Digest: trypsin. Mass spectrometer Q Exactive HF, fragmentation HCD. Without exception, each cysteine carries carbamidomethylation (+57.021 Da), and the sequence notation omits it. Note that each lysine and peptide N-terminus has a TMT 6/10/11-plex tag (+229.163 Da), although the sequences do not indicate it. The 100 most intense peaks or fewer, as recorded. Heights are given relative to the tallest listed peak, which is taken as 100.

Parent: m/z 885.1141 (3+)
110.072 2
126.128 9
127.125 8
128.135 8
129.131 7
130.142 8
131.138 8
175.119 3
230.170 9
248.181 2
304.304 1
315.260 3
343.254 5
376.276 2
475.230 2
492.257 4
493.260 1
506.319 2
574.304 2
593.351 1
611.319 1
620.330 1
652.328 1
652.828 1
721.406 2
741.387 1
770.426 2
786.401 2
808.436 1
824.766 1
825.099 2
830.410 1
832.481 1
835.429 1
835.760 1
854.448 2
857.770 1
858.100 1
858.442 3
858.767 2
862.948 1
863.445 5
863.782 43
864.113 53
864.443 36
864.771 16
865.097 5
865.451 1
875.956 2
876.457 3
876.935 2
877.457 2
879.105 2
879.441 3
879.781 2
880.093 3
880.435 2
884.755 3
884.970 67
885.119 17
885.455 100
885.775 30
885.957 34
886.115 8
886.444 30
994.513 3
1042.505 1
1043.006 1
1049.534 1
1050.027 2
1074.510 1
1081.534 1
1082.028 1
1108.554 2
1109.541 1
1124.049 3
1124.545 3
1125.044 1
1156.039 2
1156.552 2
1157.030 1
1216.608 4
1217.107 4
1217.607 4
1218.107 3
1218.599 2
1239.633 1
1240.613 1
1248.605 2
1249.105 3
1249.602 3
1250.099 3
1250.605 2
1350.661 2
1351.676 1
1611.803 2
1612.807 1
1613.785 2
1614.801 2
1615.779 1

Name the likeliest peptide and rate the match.
IYSQSGENIEFM[Oxidation]CKPGYR (confidence 99%)

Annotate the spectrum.
ion	m/z
reporter	126.128
reporter	127.125
reporter	128.135
reporter	129.131
reporter	130.142
reporter	131.138
y1	175.119
cleaved tag	230.170
a1	315.260
b1	343.254
y4-NH3	475.230
y4	492.257
y4 13C	493.260
b2	506.319
b3	593.351
y8-CH4SO^2	620.330
y8^2	652.328
y8^2 13C	652.828
b4	721.406
b5	808.436
y11^2	830.410
y5-NH3	832.481
precursor-CH4SO^3	863.782
precursor-CH4SO^3 13C	864.113
precursor-CH4SO^3 13C2	864.443
precursor-CH4SO^3 13C3	864.771
precursor-H2O^3	879.105
precursor-H2O^3 13C	879.441
precursor-H2O^3 13C2	879.781
b7	994.513
y16-CH4SO^2	1042.505
y16-CH4SO^2 13C	1043.006
y16^2	1074.510
b14^2	1081.534
b14^2 13C	1082.028
b8	1108.554
y17^2	1156.039
b10	1350.661